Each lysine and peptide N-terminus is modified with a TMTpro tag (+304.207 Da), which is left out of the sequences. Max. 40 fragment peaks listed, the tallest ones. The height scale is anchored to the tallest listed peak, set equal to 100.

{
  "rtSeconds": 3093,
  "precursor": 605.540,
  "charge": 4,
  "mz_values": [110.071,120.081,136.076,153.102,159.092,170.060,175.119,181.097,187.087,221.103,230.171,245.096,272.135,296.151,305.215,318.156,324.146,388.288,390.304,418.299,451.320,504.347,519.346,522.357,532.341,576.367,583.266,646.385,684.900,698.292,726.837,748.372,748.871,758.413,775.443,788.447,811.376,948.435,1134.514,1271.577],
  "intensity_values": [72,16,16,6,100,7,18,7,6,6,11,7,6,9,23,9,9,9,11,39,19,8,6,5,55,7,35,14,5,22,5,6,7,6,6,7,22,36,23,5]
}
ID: LNWGEPM(ox)HWHLDMYNR
Estimated confidence: 0.99
PTMs: oxidation on M7
Formula: C103[13C]7H156N28[15N]2O28S2
Calculated mass: 2418.1322 Da
Cleavages seen: 10 of 15
Protein: NADH dehydrogenase [ubiquinone] 1 beta subcomplex subunit 8, mitochondrial (NDUFB8, O95169)
Order not shown by the fragments: W3-G4, E5-M7, M13-N15
What each peak is: 159.092 [imm. W], 110.071 [imm. H], 532.341 [b2], 418.299 [b1], 948.435 [y7], 583.266 [y4], 305.215 [cleaved tag], 1134.514 [y8], 811.376 [y6], 698.292 [y5], 175.119 [y1], 136.076 [imm. Y], 390.304 [a1], 324.146 [internal HW], 296.151 [internal HW-CO], 504.347 [a2], 245.096 [internal PM(ox)], 775.443 [b4], 758.413 [b4-NH3], 272.135 [y2-NH3], 1271.577 [y9]

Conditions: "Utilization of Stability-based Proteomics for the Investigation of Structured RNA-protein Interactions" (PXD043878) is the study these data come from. organism=Homo sapiens. Proteins were digested with trypsin. For these measurements the instrument was Orbitrap Exploris 480 and fragmentation was done by HCD.